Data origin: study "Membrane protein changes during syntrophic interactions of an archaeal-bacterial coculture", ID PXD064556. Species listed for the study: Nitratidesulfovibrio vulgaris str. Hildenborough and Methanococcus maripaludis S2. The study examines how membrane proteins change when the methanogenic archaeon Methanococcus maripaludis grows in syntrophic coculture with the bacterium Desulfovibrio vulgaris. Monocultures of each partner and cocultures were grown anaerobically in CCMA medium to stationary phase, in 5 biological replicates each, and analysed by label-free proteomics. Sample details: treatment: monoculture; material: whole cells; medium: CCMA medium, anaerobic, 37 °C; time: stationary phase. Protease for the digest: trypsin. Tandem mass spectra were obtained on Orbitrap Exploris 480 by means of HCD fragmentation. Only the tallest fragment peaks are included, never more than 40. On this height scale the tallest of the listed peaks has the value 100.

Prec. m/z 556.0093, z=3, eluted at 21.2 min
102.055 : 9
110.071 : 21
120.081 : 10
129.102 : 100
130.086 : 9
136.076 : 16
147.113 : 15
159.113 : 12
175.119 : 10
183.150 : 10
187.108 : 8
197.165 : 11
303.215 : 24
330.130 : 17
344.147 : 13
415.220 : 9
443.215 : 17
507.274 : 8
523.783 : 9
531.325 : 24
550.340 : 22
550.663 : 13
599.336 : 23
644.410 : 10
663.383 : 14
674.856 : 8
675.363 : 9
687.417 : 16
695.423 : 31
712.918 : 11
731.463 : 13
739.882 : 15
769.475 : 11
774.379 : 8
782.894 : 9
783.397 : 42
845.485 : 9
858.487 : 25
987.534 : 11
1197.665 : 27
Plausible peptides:
  KIVKPLEYGLQHLK (tentative)
  KLVKPLEYGLQHLK (tentative)
The sequence fits with Ile and with Leu.
Ions assigned for the first candidate: 102.055 (imm E); 110.071 (imm H); 129.102 (y1-H2O); 130.086 (y1-NH3); 136.076 (imm Y); 147.113 (y1); 599.336 (y10 2+); 663.383 (y11 2+); 695.423 (y6); 712.918 (y12 2+); 858.487 (y7); 987.534 (y8); 1197.665 (y10)